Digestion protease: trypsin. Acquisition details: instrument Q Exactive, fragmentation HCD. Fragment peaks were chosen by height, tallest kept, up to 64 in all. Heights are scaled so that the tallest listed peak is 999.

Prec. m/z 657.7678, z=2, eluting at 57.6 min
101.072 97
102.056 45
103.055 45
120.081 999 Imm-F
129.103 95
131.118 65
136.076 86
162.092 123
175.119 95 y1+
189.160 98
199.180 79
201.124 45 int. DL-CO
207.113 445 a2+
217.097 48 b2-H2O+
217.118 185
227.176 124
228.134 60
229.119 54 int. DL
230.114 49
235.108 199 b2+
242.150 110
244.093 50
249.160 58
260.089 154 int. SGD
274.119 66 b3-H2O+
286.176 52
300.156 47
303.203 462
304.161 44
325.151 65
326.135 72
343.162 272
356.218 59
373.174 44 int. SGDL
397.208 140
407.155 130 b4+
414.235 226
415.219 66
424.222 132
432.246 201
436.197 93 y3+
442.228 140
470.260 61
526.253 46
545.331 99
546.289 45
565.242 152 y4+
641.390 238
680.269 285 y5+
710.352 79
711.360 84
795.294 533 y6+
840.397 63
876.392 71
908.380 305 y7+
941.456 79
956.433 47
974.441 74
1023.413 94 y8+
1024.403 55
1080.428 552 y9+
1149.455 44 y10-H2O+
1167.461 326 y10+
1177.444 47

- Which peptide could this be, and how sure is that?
  FSGDLDDQ[Deamidated]TC[Carbamidomethyl]R
Estimated confidence: 0.99
Close rivals: none found

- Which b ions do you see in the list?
  b2 and b4.

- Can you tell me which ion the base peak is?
  The peak at m/z 120.081 is Imm-F: the immonium ion of phenylalanine.

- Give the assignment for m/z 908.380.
  mz=908.380; ion=y7+; description=the last 7 residues (LDDQTCR), charge 1+